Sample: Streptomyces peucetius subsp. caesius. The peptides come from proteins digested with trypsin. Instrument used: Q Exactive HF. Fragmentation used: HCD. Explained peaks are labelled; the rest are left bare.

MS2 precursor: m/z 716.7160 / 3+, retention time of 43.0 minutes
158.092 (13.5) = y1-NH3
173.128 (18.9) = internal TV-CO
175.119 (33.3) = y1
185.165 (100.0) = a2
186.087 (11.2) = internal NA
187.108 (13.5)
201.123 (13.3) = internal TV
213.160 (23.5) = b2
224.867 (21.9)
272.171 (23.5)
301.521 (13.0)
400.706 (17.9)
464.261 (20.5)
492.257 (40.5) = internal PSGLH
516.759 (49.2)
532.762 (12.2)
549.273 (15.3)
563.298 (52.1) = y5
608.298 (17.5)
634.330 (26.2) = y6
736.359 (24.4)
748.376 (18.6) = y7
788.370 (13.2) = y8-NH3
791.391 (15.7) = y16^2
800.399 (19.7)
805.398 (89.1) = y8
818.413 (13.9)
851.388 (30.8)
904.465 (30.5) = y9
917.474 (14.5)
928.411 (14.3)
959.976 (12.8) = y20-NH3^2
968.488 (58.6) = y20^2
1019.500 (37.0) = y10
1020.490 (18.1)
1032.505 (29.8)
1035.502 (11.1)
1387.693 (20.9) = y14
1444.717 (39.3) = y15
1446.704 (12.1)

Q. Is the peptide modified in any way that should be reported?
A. No, there is none to report.

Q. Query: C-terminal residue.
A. R = arginine.

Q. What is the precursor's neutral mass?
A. 2147.126 Da; that is (m/z − 1.00728) times 3.

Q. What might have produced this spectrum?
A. VIPSGLHGPATVDVGNAGTVMR (0.99)